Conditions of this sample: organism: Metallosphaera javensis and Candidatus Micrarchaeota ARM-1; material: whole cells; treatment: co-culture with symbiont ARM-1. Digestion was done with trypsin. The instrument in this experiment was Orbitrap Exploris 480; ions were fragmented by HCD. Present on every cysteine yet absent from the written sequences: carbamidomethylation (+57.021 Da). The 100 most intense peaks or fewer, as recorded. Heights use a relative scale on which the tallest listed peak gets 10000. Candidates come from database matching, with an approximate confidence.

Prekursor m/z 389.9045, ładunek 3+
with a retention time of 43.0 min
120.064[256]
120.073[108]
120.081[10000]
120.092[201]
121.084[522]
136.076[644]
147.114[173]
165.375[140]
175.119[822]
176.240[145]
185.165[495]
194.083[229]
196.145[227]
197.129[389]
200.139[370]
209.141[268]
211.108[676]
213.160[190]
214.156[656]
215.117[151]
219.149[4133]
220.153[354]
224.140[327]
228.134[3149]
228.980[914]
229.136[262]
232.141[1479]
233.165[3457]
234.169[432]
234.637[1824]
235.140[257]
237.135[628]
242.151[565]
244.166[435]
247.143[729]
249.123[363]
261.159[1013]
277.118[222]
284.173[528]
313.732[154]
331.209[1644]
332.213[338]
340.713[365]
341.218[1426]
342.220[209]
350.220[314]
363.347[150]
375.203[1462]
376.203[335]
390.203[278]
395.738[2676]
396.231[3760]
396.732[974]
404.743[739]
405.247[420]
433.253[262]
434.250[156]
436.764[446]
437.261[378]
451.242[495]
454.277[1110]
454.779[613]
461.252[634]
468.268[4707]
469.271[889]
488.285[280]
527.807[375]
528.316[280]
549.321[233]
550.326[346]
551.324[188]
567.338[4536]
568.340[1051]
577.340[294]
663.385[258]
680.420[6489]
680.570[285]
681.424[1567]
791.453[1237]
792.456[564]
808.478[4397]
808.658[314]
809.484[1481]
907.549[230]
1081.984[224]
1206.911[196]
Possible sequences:
- IFVQLVHVGR: 99%
Mods: none
Molecular formula: C55H90N16O12
Error: -0.6 ppm
Precursor neutral mass: 1166.692 Da
Residues the ladder does not order: none
Identified fragments:
- 120.08: imm F
- 121.08: imm F iso1
- 175.12: y1
- 185.17: internal LV-CO
- 200.14: internal VQ-CO
- 209.14: internal VH-CO
- 213.16: internal LV
- 214.16: internal QL-CO
- 215.12: y2-NH3
- 219.15: internal FV-CO
- 220.15: internal FV-CO iso1
- 228.13: internal VQ
- 229.14: internal VQ iso1
- 232.14: y2
- 233.17: a2
- 234.17: a2 iso1
- 234.64: y4^2+
- 235.14: y4^2+ iso1
- 237.14: internal VH
- 242.15: internal QL
- 247.14: internal FV
- 261.16: b2
- 284.17: y5^2+
- 331.21: y3
- 332.21: y3 iso1
- 340.71: y6^2+
- 341.22: internal VQL
- 342.22: internal VQL iso1
- 350.22: internal LVH
- 375.20: internal FVQ
- 396.23: y7-NH3^2+
- 396.73: y7-NH3^2+ iso1
- 404.74: y7^2+
- 405.25: y7^2+ iso1
- 451.24: y4-NH3
- 454.28: y8^2+
- 454.78: y8^2+ iso1
- 468.27: y4
- 469.27: y4 iso1
- 488.29: b4
- 527.81: y9^2+
- 567.34: y5
- 568.34: y5 iso1
- 680.42: y6
- 681.42: y6 iso1
- 791.45: y7-NH3
- 792.46: y7-NH3 iso1
- 808.48: y7
- 809.48: y7 iso1
- 907.55: y8